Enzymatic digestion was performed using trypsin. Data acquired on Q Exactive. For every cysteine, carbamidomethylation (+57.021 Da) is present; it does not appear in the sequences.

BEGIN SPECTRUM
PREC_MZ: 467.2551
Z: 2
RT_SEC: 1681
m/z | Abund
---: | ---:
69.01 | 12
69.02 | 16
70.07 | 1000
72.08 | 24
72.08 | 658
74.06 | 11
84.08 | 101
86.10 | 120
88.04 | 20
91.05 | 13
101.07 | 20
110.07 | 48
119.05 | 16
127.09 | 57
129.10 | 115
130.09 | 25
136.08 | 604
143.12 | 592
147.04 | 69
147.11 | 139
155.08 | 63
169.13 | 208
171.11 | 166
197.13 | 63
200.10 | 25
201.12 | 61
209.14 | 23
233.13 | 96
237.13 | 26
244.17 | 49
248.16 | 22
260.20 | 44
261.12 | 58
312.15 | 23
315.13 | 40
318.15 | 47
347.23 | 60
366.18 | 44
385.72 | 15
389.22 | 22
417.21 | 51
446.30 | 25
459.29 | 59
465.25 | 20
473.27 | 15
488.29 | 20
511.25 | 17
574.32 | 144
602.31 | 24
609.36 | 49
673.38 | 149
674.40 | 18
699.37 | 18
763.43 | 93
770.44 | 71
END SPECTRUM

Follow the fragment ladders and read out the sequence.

The precursor has m/z 467.2551 and charge 2+, which gives a neutral mass of 932.496 Da.

For the y series, read from the C-terminus and start from water plus a proton (19.018):
y1 147.11: +128.09 = K
y2 260.20: +113.09 = L/I
y4 459.29: +199.09 = possibly A + Q
y5 574.32: +115.03 = D
y6 673.38: +99.06 = V
y7 770.44: +97.06 = P
Remaining mass between the last y ion and MH+: 163.06 = Y

Putting the steps together: YPVD<199.09>LK. This is not a full sequence. Mass does not tell L from I, so L stands for either.

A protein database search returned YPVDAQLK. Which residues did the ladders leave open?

199.09 = AQ (calculated 199.096)
The peptide's calculated mass is 932.497 Da.

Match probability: 99%
Fragment matches: {"147.11": "y1", "260.20": "y2", "459.29": "y4", "574.32": "y5", "673.38": "y6", "770.44": "y7", "385.72": "y7++", "261.12": "b2", "129.10": "y1-H2O", "130.09": "y1-NH3", "233.13": "a2", "169.13": "internal-PV-CO", "197.13": "internal-PV", "200.10": "internal-AQ", "312.15": "internal-PVD", "315.13": "internal-DAQ", "511.25": "internal-PVDAQ", "70.07": "imm(P)", "72.08": "imm(V)", "84.08": "imm(K-NH3)", "86.10": "imm(L/I)", "88.04": "imm(D)", "101.07": "imm(Q)", "136.08": "imm(Y)"}
Further peaks fit a co-eluting peptide: AVGPYVVTK [z=2] - b2 171.11, y2 248.16, y3 347.23, y4 446.30, y5 609.36, y7 763.43